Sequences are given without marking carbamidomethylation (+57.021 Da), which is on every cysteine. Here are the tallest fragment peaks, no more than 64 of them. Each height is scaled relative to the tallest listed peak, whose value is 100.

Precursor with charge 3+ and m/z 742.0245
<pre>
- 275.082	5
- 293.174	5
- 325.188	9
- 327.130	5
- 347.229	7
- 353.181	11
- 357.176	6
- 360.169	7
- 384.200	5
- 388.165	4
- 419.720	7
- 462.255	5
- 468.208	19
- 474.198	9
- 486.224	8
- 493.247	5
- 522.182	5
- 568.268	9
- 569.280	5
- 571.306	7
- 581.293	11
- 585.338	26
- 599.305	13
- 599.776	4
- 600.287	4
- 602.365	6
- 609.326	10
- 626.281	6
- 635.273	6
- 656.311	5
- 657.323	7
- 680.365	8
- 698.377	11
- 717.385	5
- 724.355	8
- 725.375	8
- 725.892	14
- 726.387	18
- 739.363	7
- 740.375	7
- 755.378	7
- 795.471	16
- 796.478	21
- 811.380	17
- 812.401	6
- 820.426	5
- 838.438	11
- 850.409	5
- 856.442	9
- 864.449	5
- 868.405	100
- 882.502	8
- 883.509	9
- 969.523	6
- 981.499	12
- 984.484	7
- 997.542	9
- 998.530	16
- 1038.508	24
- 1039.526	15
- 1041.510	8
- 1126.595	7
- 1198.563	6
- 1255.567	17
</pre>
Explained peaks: y3 347.229, y4 462.255, y5 609.326, y6 724.355, y7 811.380, y8 868.405, y9 981.499, y10 1038.508, y11 1198.563, y11 2+ 599.776, y12 1255.567, b4 486.224, b5 599.305, b6 698.377, b8 856.442, b9 969.523, y8-H2O 850.409, y20-NH3 2+ 1039.526, b3-H2O 353.181, b4-H2O 468.208, b5-H2O 581.293, b6-H2O 680.365, b8-H2O 838.438, a5 571.306, internal GCG 275.082, internal LQD 357.176, internal LGCG 388.165
Best hit: ELQDIVSALGCGIGSDFDISK, 0.90
Mods: only the fixed ones; Calculated monoisotopic mass: 2223.0729 Da; Matched intensity: 54%; Backbone bonds with an ion: 14 of 20; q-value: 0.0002; From protein: DNA topoisomerase (ATP-hydrolyzing) (MXAN_2483, Q1D9H0); Position in protein: 474-494; Protein's organism: Myxococcus xanthus; Neutral mass: 2223.052 Da; Residues whose order the peaks leave open: E1-D4, S7-A8, I19-K21

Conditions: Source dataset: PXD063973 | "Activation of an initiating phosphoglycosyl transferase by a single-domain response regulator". Sample origin: Myxococcus xanthus DK 1622. Sample conditions: strain: DK1622 background; material: cells. The enzyme used for digestion was trypsin. Fragment spectra were generated by HCD and measured on Orbitrap Exploris 480.